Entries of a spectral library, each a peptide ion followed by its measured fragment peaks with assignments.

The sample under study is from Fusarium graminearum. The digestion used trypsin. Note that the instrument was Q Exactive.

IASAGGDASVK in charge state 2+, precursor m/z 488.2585
-----
mz: 86.0973 | intensity: 100 | assignment: Imm-L/I
mz: 157.1340 | intensity: 35 | assignment: a2
mz: 185.1290 | intensity: 29 | assignment: b2
mz: 791.3922 | intensity: 28 | assignment: y9
mz: 633.3222 | intensity: 22 | assignment: y7
mz: 72.0817 | intensity: 19 | assignment: Imm-V
mz: 84.0816 | intensity: 15 | assignment: Imm-K-17
mz: 129.1028 | intensity: 13 | assignment: y1-18
mz: 862.4287 | intensity: 12 | assignment: y10
mz: 147.1133 | intensity: 12 | assignment: y1
mz: 131.0818 | intensity: 11 | assignment: int AS-28
mz: 159.0767 | intensity: 10 | assignment: int AS
mz: 404.2521 | intensity: 9 | assignment: y4
mz: 70.0661 | intensity: 8
mz: 704.3580 | intensity: 8 | assignment: y8
mz: 84.0452 | intensity: 8
mz: 171.1500 | intensity: 7
mz: 102.0557 | intensity: 7
mz: 333.2154 | intensity: 5 | assignment: y3
mz: 110.0719 | intensity: 5
mz: 130.0869 | intensity: 5 | assignment: y1-17
mz: 272.1623 | intensity: 4 | assignment: b3
mz: 74.0610 | intensity: 4
mz: 254.1488 | intensity: 4 | assignment: b3-18
mz: 204.1348 | intensity: 4
mz: 175.1191 | intensity: 4
mz: 200.1037 | intensity: 4
mz: 663.2941 | intensity: 4
mz: 246.1828 | intensity: 3 | assignment: y2
mz: 101.0717 | intensity: 3 | assignment: int AG-28
mz: 317.1469 | intensity: 3
mz: 69.0708 | intensity: 3
mz: 576.3008 | intensity: 3 | assignment: y6
mz: 668.3616 | intensity: 3
mz: 370.1374 | intensity: 3
mz: 198.0880 | intensity: 3 | assignment: int SAG-18
mz: 301.1148 | intensity: 3 | assignment: int AGGD
mz: 388.1469 | intensity: 3
mz: 387.1938 | intensity: 3 | assignment: y9-18(2+)
mz: 172.1086 | intensity: 2
mz: 171.0770 | intensity: 2
mz: 129.0665 | intensity: 2 | assignment: int AG
mz: 229.1190 | intensity: 2
mz: 258.1451 | intensity: 2 | assignment: int ASV
mz: 199.1445 | intensity: 2
mz: 152.0705 | intensity: 2
mz: 422.7122 | intensity: 2 | assignment: y10-18(2+)
mz: 479.2399 | intensity: 2
mz: 776.4019 | intensity: 2
mz: 155.0824 | intensity: 2
mz: 216.0988 | intensity: 2 | assignment: int SAG
mz: 459.1836 | intensity: 2
mz: 187.1084 | intensity: 2 | assignment: int SV
mz: 113.0716 | intensity: 2
mz: 182.0933 | intensity: 2
mz: 548.2718 | intensity: 2
mz: 210.0267 | intensity: 2
mz: 87.0562 | intensity: 2
mz: 372.1511 | intensity: 2
mz: 70.0297 | intensity: 2
mz: 147.0769 | intensity: 2
mz: 136.0760 | intensity: 2
mz: 244.1668 | intensity: 2 | assignment: a3
mz: 390.2063 | intensity: 2
-----
Confidence: 99%

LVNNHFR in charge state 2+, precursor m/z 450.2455
-----
mz: 86.0973 | intensity: 100 | assignment: Imm-L/I
mz: 185.1655 | intensity: 73 | assignment: a2
mz: 687.3342 | intensity: 63 | assignment: y5
mz: 72.0817 | intensity: 45 | assignment: Imm-V
mz: 175.1195 | intensity: 17 | assignment: y1
mz: 322.1883 | intensity: 16 | assignment: y2
mz: 344.1706 | intensity: 16 | assignment: y5(2+)
mz: 573.2907 | intensity: 15 | assignment: y4
mz: 393.7050 | intensity: 14 | assignment: y6(2+)
mz: 213.1603 | intensity: 14 | assignment: b2
mz: 459.2479 | intensity: 13 | assignment: y3
mz: 670.3071 | intensity: 13 | assignment: y5-17
mz: 786.4016 | intensity: 10 | assignment: y6
mz: 335.6575 | intensity: 9 | assignment: y5-17(2+)
mz: 110.0719 | intensity: 9 | assignment: Imm-H
mz: 292.1423 | intensity: 7
mz: 366.1540 | intensity: 6 | assignment: int NNH
mz: 327.1443 | intensity: 6
mz: 385.1921 | intensity: 6 | assignment: y6-17(2+)
mz: 127.0872 | intensity: 5
mz: 70.0660 | intensity: 4
mz: 87.0561 | intensity: 4 | assignment: Imm-N
mz: 556.2650 | intensity: 4 | assignment: y4-17
mz: 442.2223 | intensity: 4 | assignment: y3-17
mz: 214.1190 | intensity: 4 | assignment: int VN
mz: 653.2825 | intensity: 4
mz: 230.1279 | intensity: 3
mz: 349.1264 | intensity: 3
mz: 698.3046 | intensity: 3
mz: 270.1232 | intensity: 3
mz: 797.3734 | intensity: 3
mz: 441.7348 | intensity: 3 | assignment: precursor-17(2+)
mz: 348.1436 | intensity: 3
mz: 287.1497 | intensity: 3 | assignment: y4(2+)
mz: 326.6527 | intensity: 2
mz: 769.3760 | intensity: 2 | assignment: y6-17
mz: 252.1096 | intensity: 2 | assignment: int NH
mz: 376.6810 | intensity: 2
mz: 539.2402 | intensity: 2
mz: 349.6564 | intensity: 2
mz: 285.1357 | intensity: 2 | assignment: int HF
mz: 184.0725 | intensity: 2
mz: 278.6354 | intensity: 2 | assignment: y4-17(2+)
mz: 635.2723 | intensity: 2
mz: 399.1858 | intensity: 1
mz: 318.6329 | intensity: 1
mz: 318.1388 | intensity: 1
mz: 212.0667 | intensity: 1
mz: 112.0878 | intensity: 1 | assignment: Imm-R-17
mz: 513.2246 | intensity: 1 | assignment: int NNHF
mz: 177.0863 | intensity: 1
mz: 158.0937 | intensity: 1 | assignment: y1-17
mz: 84.0817 | intensity: 1
mz: 129.1029 | intensity: 1
mz: 327.2039 | intensity: 1 | assignment: b3
mz: 437.2283 | intensity: 1
mz: 132.0774 | intensity: 1
mz: 229.0940 | intensity: 1 | assignment: int NN
mz: 92.2820 | intensity: 1
mz: 523.2538 | intensity: 1
mz: 100.0763 | intensity: 1
mz: 88.0406 | intensity: 1
mz: 169.0981 | intensity: 1
mz: 224.1162 | intensity: 1 | assignment: int NH-28
-----
Confidence: 99%

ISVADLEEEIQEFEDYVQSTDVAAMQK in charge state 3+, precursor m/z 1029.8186
-----
mz: 950.4618 | intensity: 100 | assignment: y9
mz: 1078.5214 | intensity: 87 | assignment: y10
mz: 1061.5024 | intensity: 77 | assignment: y10-17
mz: 548.2863 | intensity: 63 | assignment: y5
mz: 477.2498 | intensity: 60 | assignment: y4
mz: 863.4324 | intensity: 56 | assignment: y8
mz: 406.2118 | intensity: 47 | assignment: y3
mz: 986.4701 | intensity: 45 | assignment: b9
mz: 1177.5878 | intensity: 42 | assignment: y11
mz: 392.1467 | intensity: 33 | assignment: int FED
mz: 1356.6665 | intensity: 30 | assignment: b12
mz: 762.3775 | intensity: 30 | assignment: y7
mz: 468.2453 | intensity: 28 | assignment: b5-18
mz: 968.4614 | intensity: 27 | assignment: b9-18
mz: 258.1443 | intensity: 27 | assignment: y2-17
mz: 1099.5482 | intensity: 26 | assignment: b10
mz: 649.2498 | intensity: 26
mz: 647.3519 | intensity: 25 | assignment: y6
mz: 275.1728 | intensity: 25 | assignment: y2
mz: 1060.5109 | intensity: 22 | assignment: y10-18
mz: 277.1188 | intensity: 22 | assignment: int EF
mz: 486.2565 | intensity: 21 | assignment: b5
mz: 615.3000 | intensity: 20
mz: 855.3779 | intensity: 20
mz: 282.1817 | intensity: 19 | assignment: b3-18
mz: 857.4184 | intensity: 18 | assignment: b8
mz: 1081.5496 | intensity: 18 | assignment: b10-18
mz: 597.2882 | intensity: 18
mz: 728.3844 | intensity: 17 | assignment: b7
mz: 873.3845 | intensity: 17
mz: 257.1619 | intensity: 16 | assignment: y2-18
mz: 258.1088 | intensity: 15 | assignment: int QE
mz: 1340.6498 | intensity: 14 | assignment: y12
mz: 726.3348 | intensity: 14
mz: 1455.6945 | intensity: 14 | assignment: y13
mz: 388.1492 | intensity: 13
mz: 1747.8058 | intensity: 13 | assignment: b15
mz: 687.2842 | intensity: 13
mz: 599.3384 | intensity: 13 | assignment: b6
mz: 300.1906 | intensity: 13 | assignment: b3
mz: 1748.7728 | intensity: 13
mz: 581.3332 | intensity: 12 | assignment: b6-18
mz: 286.1397 | intensity: 12 | assignment: int VAD
mz: 251.1036 | intensity: 12
mz: 1228.6185 | intensity: 12
mz: 355.1637 | intensity: 12
mz: 839.4226 | intensity: 11 | assignment: b8-18
mz: 1227.5997 | intensity: 11 | assignment: b11
mz: 631.2337 | intensity: 11
mz: 531.2488 | intensity: 10 | assignment: y10-17(2+)
mz: 1338.6392 | intensity: 10 | assignment: b12-18
mz: 440.2545 | intensity: 10
mz: 710.3689 | intensity: 10 | assignment: b7-18
mz: 373.1701 | intensity: 10 | assignment: int SVAD
mz: 914.4565 | intensity: 10
mz: 1057.4806 | intensity: 10
mz: 432.1733 | intensity: 10 | assignment: int QSTD
mz: 242.1494 | intensity: 9 | assignment: int IQ
mz: 408.1411 | intensity: 9 | assignment: int EDY
mz: 2521.7971 | intensity: 9
mz: 503.1812 | intensity: 9
mz: 656.2760 | intensity: 9
mz: 372.1774 | intensity: 9 | assignment: int LEE
mz: 2676.9666 | intensity: 9
-----
Confidence: 99%